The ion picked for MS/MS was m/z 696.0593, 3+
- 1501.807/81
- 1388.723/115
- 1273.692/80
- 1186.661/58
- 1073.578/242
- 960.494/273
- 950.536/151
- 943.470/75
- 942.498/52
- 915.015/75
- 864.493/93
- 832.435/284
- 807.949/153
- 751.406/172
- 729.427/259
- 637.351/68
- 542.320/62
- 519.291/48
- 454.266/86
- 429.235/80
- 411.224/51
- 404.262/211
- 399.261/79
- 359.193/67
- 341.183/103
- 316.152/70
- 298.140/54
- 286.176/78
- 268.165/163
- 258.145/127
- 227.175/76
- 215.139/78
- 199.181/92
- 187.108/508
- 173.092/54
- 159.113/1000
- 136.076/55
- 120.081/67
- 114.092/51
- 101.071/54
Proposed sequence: SVATLILDSLLQCPIDTRK, probability 99%
Modifications: none
Elemental formula: C91H160N24O29S
Theoretical neutral mass: 2085.1504 Da
Precursor error: +2.7 ppm
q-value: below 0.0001
Precursor neutral mass: 2085.156 Da
Labelled peaks: 404.26 [y3 +TRK] | 519.29 [y4 +D] | 729.43 [y6 +PI] | 832.44 [y7 +C] | 960.49 [y8 +Q] | 1073.58 [y9 +L] | 1186.66 [y10 +L] | 1273.69 [y11 +S] | 637.35 [y11++] | 1388.72 [y12 +D] | 1501.81 [y13 +L] | 751.41 [y13++] | 807.95 [y14++ +I] | 864.49 [y15++ +L] | 915.02 [y16++ +T] | 950.54 [y17++ +A] | 187.11 [b2 +SV] | 258.15 [b3 +A] | 359.19 [b4 +T] | 943.47 [y8-NH3] | 341.18 [b4-H2O] | 454.27 [b5-H2O] | 159.11 [a2] | 173.09 [internal-AT] | 199.18 [internal-LI-CO] | 215.14 [internal-TL] | 227.18 [internal-LI] | 268.17 [internal-ATL-H2O] | 286.18 [internal-ATL] | 298.14 [internal-LDS-H2O] | 316.15 [internal-LDS] | 399.26 [internal-ATLI] | 429.24 [internal-ILDS] | 101.07 [imm. Q]

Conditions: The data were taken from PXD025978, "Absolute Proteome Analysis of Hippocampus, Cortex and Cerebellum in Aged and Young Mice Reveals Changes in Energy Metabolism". The sample was sourced from Mus musculus. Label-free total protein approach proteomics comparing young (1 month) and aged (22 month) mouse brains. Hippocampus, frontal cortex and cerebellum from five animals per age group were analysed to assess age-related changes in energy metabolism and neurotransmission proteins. Conditions of this sample: strain: C57BL/10J; extract: SDS lysate, MED FASP LysC and trypsin digest. The digest was prepared with trypsin. The measurements used Q Exactive HF as the mass spectrometer and HCD for fragmentation.